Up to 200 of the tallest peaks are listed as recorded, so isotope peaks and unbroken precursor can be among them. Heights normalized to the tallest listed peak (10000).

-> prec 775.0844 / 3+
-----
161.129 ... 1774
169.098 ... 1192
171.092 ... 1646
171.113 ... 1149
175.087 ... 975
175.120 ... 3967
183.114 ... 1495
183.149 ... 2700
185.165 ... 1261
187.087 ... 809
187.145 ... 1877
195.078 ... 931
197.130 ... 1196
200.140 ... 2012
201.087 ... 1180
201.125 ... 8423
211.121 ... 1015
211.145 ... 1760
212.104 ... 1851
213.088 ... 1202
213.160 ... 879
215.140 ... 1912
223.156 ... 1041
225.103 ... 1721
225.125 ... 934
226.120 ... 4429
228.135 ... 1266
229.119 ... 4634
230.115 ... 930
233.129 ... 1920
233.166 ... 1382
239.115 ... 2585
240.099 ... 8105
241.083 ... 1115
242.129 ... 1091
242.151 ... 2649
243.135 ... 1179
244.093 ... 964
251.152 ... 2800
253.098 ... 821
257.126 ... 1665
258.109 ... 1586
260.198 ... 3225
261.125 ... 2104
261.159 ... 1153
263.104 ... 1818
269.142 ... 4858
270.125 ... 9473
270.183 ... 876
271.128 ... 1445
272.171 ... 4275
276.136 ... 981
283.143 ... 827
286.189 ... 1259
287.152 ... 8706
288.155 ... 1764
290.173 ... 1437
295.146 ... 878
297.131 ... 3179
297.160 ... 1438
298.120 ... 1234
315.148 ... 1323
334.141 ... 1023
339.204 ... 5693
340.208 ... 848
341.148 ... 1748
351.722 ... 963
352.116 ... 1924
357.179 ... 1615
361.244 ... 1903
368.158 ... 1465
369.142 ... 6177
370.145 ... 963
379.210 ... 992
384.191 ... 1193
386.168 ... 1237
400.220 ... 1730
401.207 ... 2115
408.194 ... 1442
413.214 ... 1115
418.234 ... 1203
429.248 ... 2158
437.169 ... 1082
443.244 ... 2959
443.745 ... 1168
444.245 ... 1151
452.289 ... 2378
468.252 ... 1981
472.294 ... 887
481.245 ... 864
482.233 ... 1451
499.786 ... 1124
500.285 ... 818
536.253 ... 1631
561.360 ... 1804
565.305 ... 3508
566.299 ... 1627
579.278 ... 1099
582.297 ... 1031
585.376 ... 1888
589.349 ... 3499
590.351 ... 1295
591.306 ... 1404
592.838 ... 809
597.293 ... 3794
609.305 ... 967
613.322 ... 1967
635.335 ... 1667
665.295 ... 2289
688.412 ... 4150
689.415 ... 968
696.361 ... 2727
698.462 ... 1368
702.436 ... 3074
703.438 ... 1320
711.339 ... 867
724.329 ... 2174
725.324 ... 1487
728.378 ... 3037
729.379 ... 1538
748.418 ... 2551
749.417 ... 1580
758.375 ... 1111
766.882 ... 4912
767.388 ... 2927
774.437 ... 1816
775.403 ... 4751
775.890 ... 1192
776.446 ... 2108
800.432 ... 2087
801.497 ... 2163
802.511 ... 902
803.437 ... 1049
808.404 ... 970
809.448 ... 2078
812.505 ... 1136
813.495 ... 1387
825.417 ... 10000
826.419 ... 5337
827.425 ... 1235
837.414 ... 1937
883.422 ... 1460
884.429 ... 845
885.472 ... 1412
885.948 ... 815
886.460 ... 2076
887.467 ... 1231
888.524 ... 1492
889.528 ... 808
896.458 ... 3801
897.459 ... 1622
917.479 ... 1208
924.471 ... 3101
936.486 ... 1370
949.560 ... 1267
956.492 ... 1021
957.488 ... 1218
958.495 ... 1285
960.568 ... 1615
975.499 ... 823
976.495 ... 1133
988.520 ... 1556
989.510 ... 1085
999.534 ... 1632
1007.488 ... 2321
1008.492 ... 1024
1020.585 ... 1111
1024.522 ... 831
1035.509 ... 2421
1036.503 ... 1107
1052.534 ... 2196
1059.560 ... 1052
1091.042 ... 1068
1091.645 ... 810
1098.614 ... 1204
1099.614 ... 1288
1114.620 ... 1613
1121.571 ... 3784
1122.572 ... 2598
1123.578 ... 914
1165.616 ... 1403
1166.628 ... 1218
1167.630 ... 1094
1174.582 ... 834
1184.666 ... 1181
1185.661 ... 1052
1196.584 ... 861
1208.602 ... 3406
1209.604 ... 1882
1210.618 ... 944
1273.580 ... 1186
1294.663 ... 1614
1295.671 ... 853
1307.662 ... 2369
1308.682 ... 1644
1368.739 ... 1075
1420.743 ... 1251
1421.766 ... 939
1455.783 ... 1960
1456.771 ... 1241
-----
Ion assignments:
m/z 290.17: y2
m/z 418.23: y3
m/z 565.31: y4
m/z 825.42: y6
m/z 413.21: y6²⁺
m/z 896.46: y7
m/z 1024.52: y8
m/z 1121.57: y9
m/z 1208.60: y10
m/z 1307.66: y11
m/z 315.15: b2
m/z 400.22: y3-H2O
m/z 401.21: y3-NH3
m/z 711.34: y5-NH3
m/z 1007.49: y8-NH3
m/z 298.12: b2-NH3
m/z 635.34: b5-H2O
m/z 748.42: b6-H2O
m/z 885.47: b7-H2O
m/z 886.46: b7-NH3
m/z 443.24: b7-H2O²⁺
m/z 499.79: b8-H2O²⁺
m/z 1098.61: b9-NH3
m/z 1184.67: b10-H2O
m/z 592.84: b10-H2O²⁺
m/z 287.15: a2
m/z 297.16: internal PQA
m/z 339.20: internal PIQ
m/z 379.21: internal QLH
m/z 384.19: internal SPQA
m/z 408.19: internal PYF
m/z 452.29: internal PIQL
m/z 536.25: internal PYFQ
m/z 589.35: internal PIQLH
m/z 702.44: internal PIQLHL
m/z 288.16: a2 M+1
m/z 340.21: internal PIQ M+1
m/z 443.75: b7-H2O²⁺ M+1
m/z 444.25: b7-H2O²⁺ M+2
m/z 500.29: b8-H2O²⁺ M+1
m/z 590.35: internal PIQLH M+1
m/z 703.44: internal PIQLHL M+1
m/z 749.42: b6-H2O M+1
m/z 826.42: y6 M+1
m/z 827.43: y6 M+2
m/z 887.47: b7-NH3 M+1
m/z 897.46: y7 M+1
m/z 1008.49: y8-NH3 M+1
m/z 1099.61: b9-NH3 M+1
m/z 1122.57: y9 M+1
m/z 1123.58: y9 M+2
m/z 1185.66: b10-H2O M+1
m/z 1209.60: y10 M+1
m/z 1210.62: y10 M+2
Top hit: QWPIQLHLVSPQAPYFQE[+14.0157]K [25%]; else QWPIQLHLVSPQAPYFQEK[+14.0157] [15%]

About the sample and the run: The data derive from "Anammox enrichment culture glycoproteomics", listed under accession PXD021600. Organisms in this study: Candidatus Kuenenia stuttgartensis and Candidatus Brocadia sapporoensis. Conditions of this sample: material: enrichment culture biomass. Cleaved with trypsin. Instrument: Q Exactive (fragmentation by HCD).